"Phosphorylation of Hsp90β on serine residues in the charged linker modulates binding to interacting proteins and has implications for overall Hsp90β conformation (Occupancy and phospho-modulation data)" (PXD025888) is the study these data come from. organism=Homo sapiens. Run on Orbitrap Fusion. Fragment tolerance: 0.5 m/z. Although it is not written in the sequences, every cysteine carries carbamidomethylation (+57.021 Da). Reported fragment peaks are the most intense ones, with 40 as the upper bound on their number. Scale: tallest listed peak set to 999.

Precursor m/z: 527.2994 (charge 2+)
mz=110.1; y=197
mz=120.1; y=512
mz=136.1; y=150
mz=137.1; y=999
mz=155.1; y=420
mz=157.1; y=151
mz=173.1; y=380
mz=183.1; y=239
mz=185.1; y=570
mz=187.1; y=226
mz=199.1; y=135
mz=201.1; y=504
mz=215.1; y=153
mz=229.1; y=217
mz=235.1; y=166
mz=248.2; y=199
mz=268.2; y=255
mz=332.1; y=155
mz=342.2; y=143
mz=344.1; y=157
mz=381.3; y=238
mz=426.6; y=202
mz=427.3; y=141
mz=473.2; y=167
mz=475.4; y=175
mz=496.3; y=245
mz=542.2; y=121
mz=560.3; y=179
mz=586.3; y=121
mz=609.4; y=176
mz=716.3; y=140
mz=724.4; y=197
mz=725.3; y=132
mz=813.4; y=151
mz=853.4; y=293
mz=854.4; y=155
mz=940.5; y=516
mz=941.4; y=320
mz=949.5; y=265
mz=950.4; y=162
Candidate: LSEDIDLLK(+8.01)
Conf.: 99%
Mods: a heavy SILAC label on K9
Formula: C40[13C]6H80N8[15N]2O17
Theoretical neutral mass: 1052.5845 Da
Explained intensity: 51%
Taxon: Homo sapiens
Precursor neutral mass: 1052.584 Da
Residues the ladder does not order: none
Ions assigned: 137.1 -> y1-H2O, 940.5 -> y8, 201.1 -> b2, 155.1 -> y1, 173.1 -> a2, 941.4 -> y8 isotope, 853.4 -> y7, 268.2 -> y2, 496.3 -> y4, 183.1 -> b2-H2O, 381.3 -> y3, 724.4 -> y6, 609.4 -> y5, 854.4 -> y7 isotope, 427.3 -> y7 2+